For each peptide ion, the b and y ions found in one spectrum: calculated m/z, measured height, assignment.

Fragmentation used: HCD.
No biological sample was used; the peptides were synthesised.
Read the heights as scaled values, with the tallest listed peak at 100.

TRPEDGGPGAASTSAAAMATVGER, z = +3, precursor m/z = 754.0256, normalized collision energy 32
175.119 (21) <y1>,
258.156 (13) <b2>,
304.162 (9) <y2>,
361.183 (28) <y3>,
405.691 (4) <b8++>,
434.201 (30) <b9++>,
460.251 (17) <y4>,
469.720 (68) <b10++>,
505.239 (39) <b11++>,
548.755 (20) <b12++>,
561.299 (42) <y5>,
599.278 (16) <b5>,
632.336 (75) <y6>,
642.794 (9) <b14++>,
656.300 (4) <b6>,
678.313 (13) <b15++>,
713.321 (30) <b7>,
713.831 (17) <b16++>,
749.350 (11) <b17++>,
763.377 (96) <y7>,
834.414 (100) <y8>,
867.396 (30) <b9>,
905.451 (99) <y9>,
938.433 (36) <b10>,
950.447 (4) <b21++>,
976.488 (49) <y10>,
978.958 (4) <b22++>,
1009.470 (50) <b11>,
1063.520 (45) <y11>,
1096.502 (12) <b12>,
1164.568 (14) <y12>,
1197.549 (6) <b13>,
1251.600 (19) <y13>,
1322.637 (5) <y14>,
1355.619 (3) <b15>,
1426.656 (5) <b16>,
1497.693 (3) <b17>

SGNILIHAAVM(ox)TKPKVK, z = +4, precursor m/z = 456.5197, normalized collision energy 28
145.061 (57) <b2>,
147.113 (19) <y1>,
246.181 (8) <y2>,
259.104 (20) <b3>,
372.188 (5) <b4>,
409.241 (43) <y11+++>,
424.257 (5) <y7++>,
446.936 (35) <y12+++>,
471.329 (40) <y4>,
473.791 (5) <y8++>,
484.630 (53) <y13+++>,
509.310 (9) <y9++>,
522.325 (43) <y14+++>,
544.828 (38) <y10++>,
560.339 (38) <y15+++>,
562.300 (2) <b11++>,
579.347 (47) <y16+++>,
599.424 (4) <y5>,
613.358 (100) <y11++>,
669.900 (66) <y12++>,
700.472 (11) <y6>,
726.442 (68) <y13++>,
735.415 (4) <b7>,
782.984 (6) <y14++>,
847.507 (7) <y7>,
946.575 (3) <y8>,
1017.612 (7) <y9>,
1088.650 (8) <y10>

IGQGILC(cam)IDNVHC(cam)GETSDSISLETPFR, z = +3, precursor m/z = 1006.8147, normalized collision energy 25
175.119 (3) <y1>,
299.171 (6) <b3>,
356.193 (13) <b4>,
419.240 (9) <y3>,
469.277 (11) <b5>,
520.288 (5) <y4>,
582.361 (5) <b6>,
742.392 (3) <b7>,
762.414 (4) <y6>,
833.887 (5) <b15++>,
849.446 (23) <y7>,
918.415 (21) <y16++>,
962.531 (5) <y8>,
985.441 (14) <b18++>,
1024.971 (17) <y18++>,
1028.957 (4) <b19++>,
1049.563 (11) <y9>,
1082.484 (21) <y19++>,
1085.499 (4) <b20++>,
1139.026 (19) <y20++>,
1219.042 (65) <y21++>,
1275.584 (100) <y22++>,
1332.126 (14) <y23++>,
1360.636 (37) <y24++>

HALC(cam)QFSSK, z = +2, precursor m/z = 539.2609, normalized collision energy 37
147.113 (26) <y1>,
209.103 (100) <b2>,
234.145 (32) <y2>,
241.613 (5) <b4++>,
305.642 (4) <b5++>,
321.177 (29) <y3>,
322.187 (20) <b3>,
379.176 (1) <b6++>,
422.692 (1) <b7++>,
468.245 (23) <y4>,
482.218 (19) <b4>,
596.304 (9) <y5>,
610.277 (29) <b5>,
756.334 (19) <y6>,
757.345 (15) <b6>,
844.377 (3) <b7>,
869.419 (29) <y7>,
931.409 (1) <b8>,
940.456 (27) <y8>